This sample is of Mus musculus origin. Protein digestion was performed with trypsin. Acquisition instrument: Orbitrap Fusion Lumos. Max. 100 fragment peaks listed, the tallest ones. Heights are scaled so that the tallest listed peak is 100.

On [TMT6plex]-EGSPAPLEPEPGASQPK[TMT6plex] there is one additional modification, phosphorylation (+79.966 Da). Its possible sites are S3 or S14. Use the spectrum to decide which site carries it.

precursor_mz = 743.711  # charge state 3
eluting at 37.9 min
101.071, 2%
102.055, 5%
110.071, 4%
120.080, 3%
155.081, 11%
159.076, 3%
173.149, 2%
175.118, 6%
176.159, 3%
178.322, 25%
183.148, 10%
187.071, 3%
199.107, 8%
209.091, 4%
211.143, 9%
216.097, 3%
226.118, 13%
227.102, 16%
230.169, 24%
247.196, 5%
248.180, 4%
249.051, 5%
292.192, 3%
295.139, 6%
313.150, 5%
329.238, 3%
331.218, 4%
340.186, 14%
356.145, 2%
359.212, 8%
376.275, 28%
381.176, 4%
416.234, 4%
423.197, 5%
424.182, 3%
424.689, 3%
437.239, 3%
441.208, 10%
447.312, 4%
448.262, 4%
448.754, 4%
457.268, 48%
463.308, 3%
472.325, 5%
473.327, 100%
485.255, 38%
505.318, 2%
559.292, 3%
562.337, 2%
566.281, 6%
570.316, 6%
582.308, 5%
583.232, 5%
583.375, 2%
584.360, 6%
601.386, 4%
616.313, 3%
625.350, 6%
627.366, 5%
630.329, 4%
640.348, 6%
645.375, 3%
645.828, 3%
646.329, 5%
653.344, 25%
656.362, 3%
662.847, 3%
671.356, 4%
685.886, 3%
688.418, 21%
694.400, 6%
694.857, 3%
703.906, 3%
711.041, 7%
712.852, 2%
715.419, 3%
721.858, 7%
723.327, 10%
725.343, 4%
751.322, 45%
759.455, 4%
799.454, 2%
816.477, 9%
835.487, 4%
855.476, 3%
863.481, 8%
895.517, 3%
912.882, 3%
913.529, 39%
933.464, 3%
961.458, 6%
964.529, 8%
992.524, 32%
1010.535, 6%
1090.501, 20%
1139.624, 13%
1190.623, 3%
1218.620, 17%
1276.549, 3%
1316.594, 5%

The site is S3, that is, [TMT6plex]-EGS[Phospho]PAPLEPEPGASQPK[TMT6plex]. On the basis of y7++ at 457.268, b5 at 751.322 and y7 at 913.529, the site that fits is S3, not S14.

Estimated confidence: firm
Peak labels:
  101.071 imm Q
  102.055 imm E
  155.081 internal PG
  159.076 internal AS
  183.148 internal PL-CO
  199.107 internal EP-CO
  209.091 internal EP-H2O
  211.143 internal PL
  216.097 internal SQ
  226.118 internal QP
  227.102 internal EP
  230.169 cleaved tag
  295.139 internal SQP-H2O
  313.150 internal SQP
  331.218 a1
  340.186 internal PLE
  356.145 internal EPE
  359.212 b1
  376.275 y1
  381.176 internal PEPG
  416.234 b2
  437.239 internal PLEP
  441.208 internal PGASQ
  448.262 y7-H2O++
  448.754 y7-NH3++
  457.268 y7++
  473.327 y2
  485.255 b3-H3PO4
  566.281 internal PLEPE
  570.316 y9++
  582.308 b4-H3PO4
  583.232 b3
  583.375 y3-H2O
  584.360 y3-NH3
  601.386 y3
  653.344 b5-H3PO4
  688.418 y4
  723.327 a5
  751.322 b5
  759.455 y5
  799.454 y6-NH3
  816.477 y6
  863.481 b7-H3PO4
  895.517 y7-H2O
  913.529 y7
  933.464 a7
  961.458 b7
  992.524 b8-H3PO4
  1090.501 b8
  1139.624 y9
  1218.620 b10-H3PO4
  1316.594 b10